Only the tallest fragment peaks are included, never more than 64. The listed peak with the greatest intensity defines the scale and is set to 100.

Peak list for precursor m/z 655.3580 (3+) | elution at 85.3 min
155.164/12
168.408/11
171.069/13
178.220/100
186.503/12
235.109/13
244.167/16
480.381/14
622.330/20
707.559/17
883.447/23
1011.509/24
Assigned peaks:
* 622.330 = y5
* 883.447 = y8 +GGF
* 1011.509 = y10 +GA
Leading candidate: LELK(+114.04)ELIGAGGFGQVYR
Probability: 0.60
Next best: -

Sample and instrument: The sample was sourced from Homo sapiens. The sample: strain: HEK293T; material: cells; genotype: mysterin RING finger and ATPase mutant (H4014N/K2426A/K2775A) overexpression; extract: K-ε-GG ubiquitin remnant peptide enrichment. Digestion enzyme: trypsin. Acquired on Orbitrap Fusion Lumos with HCD.